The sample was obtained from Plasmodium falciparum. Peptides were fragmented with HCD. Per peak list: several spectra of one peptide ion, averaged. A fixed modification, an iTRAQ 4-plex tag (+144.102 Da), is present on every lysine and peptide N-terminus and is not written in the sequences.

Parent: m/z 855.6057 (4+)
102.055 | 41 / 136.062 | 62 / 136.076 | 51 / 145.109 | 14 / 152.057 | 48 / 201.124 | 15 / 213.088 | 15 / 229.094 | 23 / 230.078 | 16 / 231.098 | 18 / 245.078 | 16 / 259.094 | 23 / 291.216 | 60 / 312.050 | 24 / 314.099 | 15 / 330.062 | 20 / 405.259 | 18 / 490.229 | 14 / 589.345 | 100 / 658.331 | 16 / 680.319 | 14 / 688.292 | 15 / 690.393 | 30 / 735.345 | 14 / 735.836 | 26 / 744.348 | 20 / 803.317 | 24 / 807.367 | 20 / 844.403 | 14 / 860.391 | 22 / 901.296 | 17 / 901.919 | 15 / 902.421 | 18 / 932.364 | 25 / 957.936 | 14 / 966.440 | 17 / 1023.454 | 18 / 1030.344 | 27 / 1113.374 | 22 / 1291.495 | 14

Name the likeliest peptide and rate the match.
* SEET[Phospho]DDETEEVEDSIQDTDSNHTPSNK [0.95]

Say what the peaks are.
102.055 -> Imm-E, 145.109 -> intact tag, 201.124 -> int(SI), 213.088 -> int(ET-H2O), 231.098 -> int(ET), 245.078 -> int(DE), 259.094 -> int(EE), 291.216 -> y1, 405.259 -> y2, 490.229 -> b3, 589.345 -> y4, 680.319 -> y11++, 688.292 -> b5-H3PO4, 690.393 -> y5, 735.345 -> y12-H2O++, 735.836 -> y12-NH3++, 744.348 -> y12++, 803.317 -> b6-H3PO4, 844.403 -> y14++, 901.296 -> b6, 901.919 -> y15++, 902.421 -> y15++ isotope, 932.364 -> b7-H3PO4, 957.936 -> y16-NH3++, 966.440 -> y16++, 1030.344 -> b7, 1113.374 -> b8-H2O, 1291.495 -> b10-H3PO4